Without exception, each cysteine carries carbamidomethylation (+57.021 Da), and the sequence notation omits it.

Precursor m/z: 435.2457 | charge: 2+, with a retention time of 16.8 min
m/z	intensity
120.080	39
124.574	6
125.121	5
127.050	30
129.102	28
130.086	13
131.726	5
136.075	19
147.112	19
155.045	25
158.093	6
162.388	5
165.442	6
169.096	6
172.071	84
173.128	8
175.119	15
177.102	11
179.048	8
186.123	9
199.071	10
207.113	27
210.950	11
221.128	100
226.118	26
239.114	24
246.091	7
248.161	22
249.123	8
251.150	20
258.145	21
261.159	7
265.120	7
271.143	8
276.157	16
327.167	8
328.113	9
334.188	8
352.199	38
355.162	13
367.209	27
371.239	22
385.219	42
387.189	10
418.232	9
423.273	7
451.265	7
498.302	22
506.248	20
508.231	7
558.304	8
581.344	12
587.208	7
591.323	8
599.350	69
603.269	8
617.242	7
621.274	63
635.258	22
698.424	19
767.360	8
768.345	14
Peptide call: GNVTIHTK [99%]
Modifications: none | Residues the ladder does not order: G1-N2
Identified fragments: y1-18 129.10, y1-17 130.09, y1 147.11, b2-17 155.05, b2 172.07, y2 248.16, b3 271.14, int. TIH-18 334.19, int. TIH 352.20, b4-17 355.16, y3-18 367.21, y3 385.22, int. VTIH 451.27, y4 498.30, y5-18 581.34, y5 599.35, y6 698.42

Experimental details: Proteolysis was carried out with trypsin. How were the spectra acquired? On Q Exactive HF, using HCD.